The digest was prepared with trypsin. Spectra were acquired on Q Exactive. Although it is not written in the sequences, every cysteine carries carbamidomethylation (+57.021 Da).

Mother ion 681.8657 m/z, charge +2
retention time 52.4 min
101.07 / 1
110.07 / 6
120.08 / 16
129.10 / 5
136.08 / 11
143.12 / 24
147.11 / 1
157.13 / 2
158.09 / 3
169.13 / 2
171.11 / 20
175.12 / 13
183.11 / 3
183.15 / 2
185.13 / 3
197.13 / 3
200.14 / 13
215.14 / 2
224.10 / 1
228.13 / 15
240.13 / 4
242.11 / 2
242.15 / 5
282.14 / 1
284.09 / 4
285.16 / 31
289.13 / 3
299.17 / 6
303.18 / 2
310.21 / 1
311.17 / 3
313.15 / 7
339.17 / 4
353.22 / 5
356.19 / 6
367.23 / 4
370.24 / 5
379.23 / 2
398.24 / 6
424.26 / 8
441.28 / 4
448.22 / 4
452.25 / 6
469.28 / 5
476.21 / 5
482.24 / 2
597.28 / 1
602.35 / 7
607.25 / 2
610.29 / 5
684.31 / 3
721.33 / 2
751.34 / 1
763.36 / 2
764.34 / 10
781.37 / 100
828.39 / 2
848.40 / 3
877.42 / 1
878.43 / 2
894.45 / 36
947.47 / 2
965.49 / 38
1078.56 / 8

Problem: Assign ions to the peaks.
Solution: 136.08 -> Y immonium | 143.12 -> a(2) | 157.13 -> internal IA-CO | 158.09 -> y(1)-NH3 | 171.11 -> b(2) | 175.12 -> y(1) | 185.13 -> internal IA | 200.14 -> internal LN-CO | 224.10 -> internal PSG-H2O | 228.13 -> internal LN | 242.11 -> internal PSG | 285.16 -> b(3) | 289.13 -> y(2)-NH3 | 299.17 -> internal NIA | 313.15 -> internal PSGA | 370.24 -> a(4) | 398.24 -> b(4) | 441.28 -> a(5) | 452.25 -> b(5)-NH3 | 469.28 -> b(5) | 476.21 -> internal PSGAY | 597.28 -> y(5) | 607.25 -> internal PSGAYM | 684.31 -> y(6) | 763.36 -> y(7)-H2O | 764.34 -> y(7)-NH3 | 781.37 -> y(7) | 877.42 -> y(8)-NH3 | 894.45 -> y(8) | 965.49 -> y(9)

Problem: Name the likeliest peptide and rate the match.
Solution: GLNIALPSGAYMR
Match probability: 0.99
Alternatives: nothing close

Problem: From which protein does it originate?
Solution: Metallo-beta-lactamase (TPE_2658, S5ZXD2, Treponema pedis), residues 129 to 141.

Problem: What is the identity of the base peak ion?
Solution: At m/z 781.37 the ion is y(7), which denotes the last 7 residues (PSGAYMR), charge 1+.

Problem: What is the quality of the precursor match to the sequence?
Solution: Taking 681.8636 as the calculated m/z, the error equals +3.1 ppm.